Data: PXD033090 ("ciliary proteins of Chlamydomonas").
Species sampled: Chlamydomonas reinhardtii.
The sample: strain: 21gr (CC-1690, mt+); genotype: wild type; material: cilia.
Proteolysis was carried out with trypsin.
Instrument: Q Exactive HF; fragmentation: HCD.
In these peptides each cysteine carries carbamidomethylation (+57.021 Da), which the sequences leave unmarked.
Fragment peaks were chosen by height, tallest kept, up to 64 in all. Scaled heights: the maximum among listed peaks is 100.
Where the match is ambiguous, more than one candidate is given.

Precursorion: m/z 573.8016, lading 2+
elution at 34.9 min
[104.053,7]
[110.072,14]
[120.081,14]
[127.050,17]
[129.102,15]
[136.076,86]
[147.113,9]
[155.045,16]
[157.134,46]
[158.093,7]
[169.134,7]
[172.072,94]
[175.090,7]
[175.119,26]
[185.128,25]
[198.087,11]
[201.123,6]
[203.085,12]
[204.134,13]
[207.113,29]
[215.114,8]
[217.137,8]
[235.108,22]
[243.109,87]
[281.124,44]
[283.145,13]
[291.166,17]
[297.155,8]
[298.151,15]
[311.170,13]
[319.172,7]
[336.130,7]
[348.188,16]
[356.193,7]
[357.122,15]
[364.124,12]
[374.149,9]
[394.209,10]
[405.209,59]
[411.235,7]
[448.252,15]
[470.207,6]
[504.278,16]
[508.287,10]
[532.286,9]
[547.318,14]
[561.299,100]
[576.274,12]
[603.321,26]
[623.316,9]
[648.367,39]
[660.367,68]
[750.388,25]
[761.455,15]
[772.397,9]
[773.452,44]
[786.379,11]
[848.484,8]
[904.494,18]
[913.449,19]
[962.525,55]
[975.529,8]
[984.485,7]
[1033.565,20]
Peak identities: 104.053: Imm-M, 129.102: y1-H2O, 147.113: y1, 155.045: b2-NH3, 172.072: b2, 175.090: AM-CO internal, 203.085: AM internal, 204.134: y2, 215.114: a3, 243.109: b3, 291.166: y3, 348.188: y4, 357.122: b4-NH3, 374.149: b4, 405.209: y5, 470.207: b5-NH3, 504.278: y6, 561.299: y7, 660.367: y8, 773.452: y9, 904.494: y10, 975.529: y11
ID: GNAMLVGVGGSGK
P(correct): 0.99
Modifications: none; Molecular formula: C47H83N15O16S; Theoretical neutral mass: 1145.5863 Da; Precursor error: +2.1 ppm; Bond coverage: 11 of 12; Neutral mass: 1145.589 Da
Another precursor seems to contribute: LAGGSITVTATR [z=2] - 175.119: y1, 185.128: b2, 448.252: y4, 547.318: y5, 648.367: y6, 761.455: y7, 848.484: y8, 962.525: y10, 1033.565: y11